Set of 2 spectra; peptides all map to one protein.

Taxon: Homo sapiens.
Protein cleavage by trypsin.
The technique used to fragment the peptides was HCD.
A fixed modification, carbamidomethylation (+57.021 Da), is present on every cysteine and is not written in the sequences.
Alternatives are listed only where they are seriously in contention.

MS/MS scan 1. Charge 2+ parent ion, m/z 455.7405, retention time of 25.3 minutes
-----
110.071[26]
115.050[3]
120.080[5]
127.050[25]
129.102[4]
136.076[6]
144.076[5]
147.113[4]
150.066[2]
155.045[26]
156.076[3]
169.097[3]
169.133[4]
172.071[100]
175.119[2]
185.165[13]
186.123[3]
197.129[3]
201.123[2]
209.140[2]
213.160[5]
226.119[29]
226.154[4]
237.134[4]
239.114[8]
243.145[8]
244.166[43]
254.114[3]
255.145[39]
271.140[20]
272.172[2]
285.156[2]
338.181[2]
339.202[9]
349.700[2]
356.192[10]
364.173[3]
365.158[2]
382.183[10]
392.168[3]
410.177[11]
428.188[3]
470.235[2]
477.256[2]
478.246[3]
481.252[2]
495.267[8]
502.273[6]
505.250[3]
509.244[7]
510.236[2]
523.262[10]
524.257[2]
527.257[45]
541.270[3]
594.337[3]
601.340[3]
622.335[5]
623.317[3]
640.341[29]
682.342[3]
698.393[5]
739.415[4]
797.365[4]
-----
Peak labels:
255.145: y2+
356.192: y3+
470.235: y4+
527.257: y5+
640.341: y6+
739.415: y7+
172.071: b2+
271.140: b3+
237.134: y2-H2O+
338.181: y3-H2O+
509.244: y5-H2O+
622.335: y6-H2O+
623.317: y6-NH3+
155.045: b2-NH3+
254.114: b3-NH3+
144.076: a2+
243.145: a3+
185.165: internal VL-CO
213.160: internal VL
239.114: internal TH
285.156: internal LGN
410.177: internal GNTH
110.071: immonium H
Plausible peptides:
- GNVLGNTHV (0.99)

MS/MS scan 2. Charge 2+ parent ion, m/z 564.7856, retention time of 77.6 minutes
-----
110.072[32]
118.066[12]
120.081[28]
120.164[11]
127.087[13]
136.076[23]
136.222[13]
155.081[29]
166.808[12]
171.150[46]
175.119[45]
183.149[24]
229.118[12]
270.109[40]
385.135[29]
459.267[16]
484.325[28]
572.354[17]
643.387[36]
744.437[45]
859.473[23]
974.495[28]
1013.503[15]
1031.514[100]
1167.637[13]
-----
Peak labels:
175.119: y1+
459.267: y4+
572.354: y5+
643.387: y6+
744.437: y7+
859.473: y8+
974.495: y9+
1031.514: y10+
155.081: b2+
270.109: b3+
385.135: b4+
1013.503: y10-H2O+
127.087: a2+
Plausible peptides:
- PGDDTALNGIR (0.99)

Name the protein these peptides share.
Vitelline membrane outer layer protein 1 homolog (VMO1, Q7Z5L0).

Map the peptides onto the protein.
PGDDTALNGIR (73-83), GNVLGNTHV (89-97).

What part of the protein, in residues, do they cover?
The sequence coverage is 20 of 202 residues, equal to 10%.